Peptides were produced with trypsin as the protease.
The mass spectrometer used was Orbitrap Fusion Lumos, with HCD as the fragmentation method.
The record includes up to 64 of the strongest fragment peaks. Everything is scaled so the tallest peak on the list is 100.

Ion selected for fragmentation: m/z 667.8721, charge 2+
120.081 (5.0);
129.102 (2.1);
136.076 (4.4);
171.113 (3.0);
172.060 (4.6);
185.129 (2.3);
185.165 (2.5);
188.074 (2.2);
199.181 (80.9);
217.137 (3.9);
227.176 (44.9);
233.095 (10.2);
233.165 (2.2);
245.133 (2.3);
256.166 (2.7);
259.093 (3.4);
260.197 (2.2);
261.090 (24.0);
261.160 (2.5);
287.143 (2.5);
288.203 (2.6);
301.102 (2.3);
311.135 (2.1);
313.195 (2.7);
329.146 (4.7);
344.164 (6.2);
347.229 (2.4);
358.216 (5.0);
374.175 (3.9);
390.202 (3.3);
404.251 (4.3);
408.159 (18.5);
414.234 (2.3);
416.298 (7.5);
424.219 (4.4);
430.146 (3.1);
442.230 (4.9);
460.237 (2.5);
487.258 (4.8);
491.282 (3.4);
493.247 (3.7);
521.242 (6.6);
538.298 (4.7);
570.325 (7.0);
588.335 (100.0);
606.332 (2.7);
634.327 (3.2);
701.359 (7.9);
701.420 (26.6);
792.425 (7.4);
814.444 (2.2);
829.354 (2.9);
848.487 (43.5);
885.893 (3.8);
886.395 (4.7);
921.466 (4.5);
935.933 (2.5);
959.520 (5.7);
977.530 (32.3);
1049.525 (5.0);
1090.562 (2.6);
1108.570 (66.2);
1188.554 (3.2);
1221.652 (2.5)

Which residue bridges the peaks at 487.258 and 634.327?
Observed 147.069, residue mass 147.068, matched to phenylalanine (F).

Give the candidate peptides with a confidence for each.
{"LIMEFLPSGSLK": "secure, 99%"}

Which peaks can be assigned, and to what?
120.081	imm. F
129.102	y1-H2O
199.181	a2
217.137	IM-CO internal
227.176	b2
233.095	ME-CO internal
233.165	FL-CO internal
245.133	IM internal
260.197	y2
261.090	ME internal
261.160	FL internal
329.146	PSGS internal
347.229	y3
358.216	b3
374.175	IME internal
390.202	EFL internal
404.251	y4
408.159	MEF internal
442.230	PSGSL internal
487.258	b4
491.282	y5
521.242	IMEF internal
570.325	y6-H2O
588.335	y6
606.332	a5
634.327	b5
701.420	y7
848.487	y8
959.520	y9-H2O
977.530	y9
1090.562	y10-H2O
1108.570	y10
1221.652	y11

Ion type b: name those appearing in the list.
b2, b3, b4 and b5.

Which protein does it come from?
Tyrosine-protein kinase JAK1 (Jak1, P52332), residues 953 to 964.

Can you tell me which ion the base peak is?
The peak at m/z 588.335 is assigned to y6, which represents the last 6 residues (PSGSLK), charge 1+.

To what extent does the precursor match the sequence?
Compared with the calculated m/z (667.8731), the error amounts to -1.4 ppm.